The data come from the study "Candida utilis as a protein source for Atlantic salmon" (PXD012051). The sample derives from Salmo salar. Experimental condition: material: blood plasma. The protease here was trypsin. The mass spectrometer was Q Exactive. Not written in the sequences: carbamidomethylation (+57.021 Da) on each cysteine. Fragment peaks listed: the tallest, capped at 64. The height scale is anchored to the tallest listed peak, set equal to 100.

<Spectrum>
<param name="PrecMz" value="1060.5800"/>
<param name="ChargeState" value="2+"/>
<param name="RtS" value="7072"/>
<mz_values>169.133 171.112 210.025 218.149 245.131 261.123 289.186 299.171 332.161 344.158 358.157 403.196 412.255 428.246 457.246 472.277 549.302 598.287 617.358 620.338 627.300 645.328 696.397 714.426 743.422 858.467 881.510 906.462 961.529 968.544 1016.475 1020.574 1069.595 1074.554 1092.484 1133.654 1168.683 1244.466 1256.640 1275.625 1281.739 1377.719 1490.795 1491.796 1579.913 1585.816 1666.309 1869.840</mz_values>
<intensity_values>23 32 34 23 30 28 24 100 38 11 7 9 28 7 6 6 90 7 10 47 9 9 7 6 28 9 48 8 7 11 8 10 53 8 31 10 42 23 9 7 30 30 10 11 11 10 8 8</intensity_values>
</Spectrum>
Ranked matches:
- TTLEGKIDELSSLIAPYAAK (prob. 0.90)
Modifications: none
Molecular formula: C95H158N22O32
Mass error: +2.0 ppm
Cleavages seen: 8 of 19
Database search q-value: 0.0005
Residues the ladder does not order: T1-K6, D8-E9, S11-I14, P16-Y17, A19-K20
Fragment ions: 218.149 y2 | 289.186 y3 | 332.161 APY internal | 358.157 IDE internal | 403.196 APYA internal | 428.246 LEGK internal | 549.302 y5 | 620.338 y6 | 743.422 b7 | 1020.574 y10 | 1133.654 y11 | 1256.640 b12-18 | 1377.719 y13 | 1490.795 y14 | 1491.796 y14 iso1